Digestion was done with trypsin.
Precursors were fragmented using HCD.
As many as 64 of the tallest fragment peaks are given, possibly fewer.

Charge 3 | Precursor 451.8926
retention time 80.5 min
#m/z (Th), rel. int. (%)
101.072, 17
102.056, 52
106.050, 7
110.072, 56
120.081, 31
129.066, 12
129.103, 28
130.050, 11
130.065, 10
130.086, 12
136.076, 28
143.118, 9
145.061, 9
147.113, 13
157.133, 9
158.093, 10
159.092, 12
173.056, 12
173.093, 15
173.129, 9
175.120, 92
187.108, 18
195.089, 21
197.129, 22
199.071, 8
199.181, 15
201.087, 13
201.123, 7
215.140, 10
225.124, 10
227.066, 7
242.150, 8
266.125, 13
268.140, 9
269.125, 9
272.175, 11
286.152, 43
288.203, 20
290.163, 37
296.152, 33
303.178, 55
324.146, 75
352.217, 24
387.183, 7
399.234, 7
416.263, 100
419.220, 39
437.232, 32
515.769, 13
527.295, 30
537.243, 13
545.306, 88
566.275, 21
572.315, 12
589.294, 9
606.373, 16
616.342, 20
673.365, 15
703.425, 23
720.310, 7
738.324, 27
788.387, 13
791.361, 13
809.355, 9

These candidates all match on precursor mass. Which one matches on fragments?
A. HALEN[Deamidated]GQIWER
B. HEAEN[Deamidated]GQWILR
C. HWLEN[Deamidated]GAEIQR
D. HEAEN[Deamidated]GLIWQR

Selected: C, HWLEN[Deamidated]GAEIQR.

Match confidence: 0.99
Matched peaks: imm. Q (101.07); imm. E (102.06); imm. H (110.07); GA internal (129.07); N[Deamidated]G-CO internal (145.06); y1-NH3 (158.09); imm. W (159.09); N[Deamidated]G internal (173.06); AE-CO internal (173.09); y1 (175.12); AE internal (201.09); IQ internal (242.15); y2-NH3 (286.15); a2 (296.15); y2 (303.18); b2 (324.15); y3-NH3 (399.23); y3 (416.26); b3-H2O (419.22); b3 (437.23); y4-H2O (527.30); y4 (545.31); b4 (566.28); y5 (616.34); y6 (673.37); b6-H2O (720.31); b6 (738.32); y7 (788.39); b7 (809.36)